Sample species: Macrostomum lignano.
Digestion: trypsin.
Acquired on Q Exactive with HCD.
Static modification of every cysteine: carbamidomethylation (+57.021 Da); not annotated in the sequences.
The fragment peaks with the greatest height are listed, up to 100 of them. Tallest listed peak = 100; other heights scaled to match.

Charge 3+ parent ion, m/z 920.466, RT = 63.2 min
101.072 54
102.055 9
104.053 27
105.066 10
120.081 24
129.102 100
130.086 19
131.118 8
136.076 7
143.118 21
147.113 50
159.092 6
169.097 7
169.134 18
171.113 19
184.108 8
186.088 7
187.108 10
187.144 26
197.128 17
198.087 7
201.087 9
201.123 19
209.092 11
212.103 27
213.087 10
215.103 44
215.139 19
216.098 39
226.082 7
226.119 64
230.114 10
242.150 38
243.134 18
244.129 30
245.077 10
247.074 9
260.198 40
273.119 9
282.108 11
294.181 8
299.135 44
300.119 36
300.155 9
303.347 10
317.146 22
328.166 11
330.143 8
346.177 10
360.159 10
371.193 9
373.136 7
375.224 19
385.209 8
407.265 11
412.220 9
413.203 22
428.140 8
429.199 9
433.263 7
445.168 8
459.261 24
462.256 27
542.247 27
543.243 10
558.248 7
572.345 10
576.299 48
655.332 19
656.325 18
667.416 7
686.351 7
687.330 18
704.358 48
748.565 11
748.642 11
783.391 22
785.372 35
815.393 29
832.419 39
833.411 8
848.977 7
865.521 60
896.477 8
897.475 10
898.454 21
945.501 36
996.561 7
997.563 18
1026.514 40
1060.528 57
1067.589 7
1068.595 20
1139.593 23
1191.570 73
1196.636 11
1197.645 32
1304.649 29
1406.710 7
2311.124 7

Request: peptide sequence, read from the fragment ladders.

The neutral mass of the precursor (m/z 920.466, 3+) is 2758.376 Da.

Starting from water plus a proton (19.018), the y series reads from the C-terminus:
y1 147.113: +128.095 = K
y2 260.198: +113.085 = L/I
y3 375.224: +115.026 = D
y4 462.256: +87.032 = S
y5 576.299: +114.043 = N
y6 704.358: +128.059 = Q
y7 832.419: +128.061 = Q
y8 945.501: +113.082 = L/I
y9 1060.528: +115.027 = D
y10 1191.570: +131.042 = M
y11 1304.649: +113.079 = L/I
How far from the last y ion to MH+? 1454.73 = a stretch of undetermined residues

b series, read from the N-terminus, beginning at a proton (1.007):
b2 244.129: +243.122 = a mass that would fit D + K, or R + S
b(n) 543.243: +299.114 = a stretch of undetermined residues
b(n) 656.325: +113.082 = L/I
b(n) 785.372: +129.047 = E
b(n) 898.454: +113.082 = L/I
b(n) 1026.514: +128.060 = Q
b(n) 1139.593: +113.079 = L/I

From b 1139.593, y 1304.649 and the neutral mass: 316.15 = a mass that would fit C(+57.02) + R

That gives (243.122 Da)(299.114 Da)LELQL(316.15 Da)LMDLQQNSDLK; these steps do not settle the rest. Any L could be I.

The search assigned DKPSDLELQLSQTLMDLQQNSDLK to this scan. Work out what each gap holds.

Gap 243.122 -> DK (243.122)
Gap 299.114 -> PSD (299.112)
Gap 316.15 -> SQT (316.138)
Total: 2758.369 Da calculated, 2758.376 Da from the precursor.

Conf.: 99%
Assigned peaks: 129.10 is y(1)-H2O, 1191.57 is y(10), 226.12 is b(2)-H2O, 1060.53 is y(9), 101.07 is imm. Q, 147.11 is y(1), 704.36 is y(6), 576.30 is y(5), 299.14 is internal-SQT-H2O, 1026.51 is b(9), 260.20 is y(2), 832.42 is y(7), 945.50 is y(8), 300.12 is internal-PSD, 785.37 is b(7), 244.13 is b(2), 815.39 is y(7)-NH3, 1304.65 is y(11), 462.26 is y(4), 104.05 is imm. M, 542.25 is internal-PSDLE, 1139.59 is b(10), 317.15 is internal-SQT, 413.20 is internal-PSDL, 898.45 is b(8), 655.33 is internal-PSDLEL, 130.09 is y(1)-NH3, 375.22 is y(3), 687.33 is y(6)-NH3, 656.33 is b(6), 282.11 is internal-PSD-H2O, 360.16 is internal-LMD, 543.24 is b(5), 371.19 is internal-ELQ, 102.06 is imm. E, 445.17 is internal-QNSD, 330.14 is internal-QNS, 686.35 is y(6)-H2O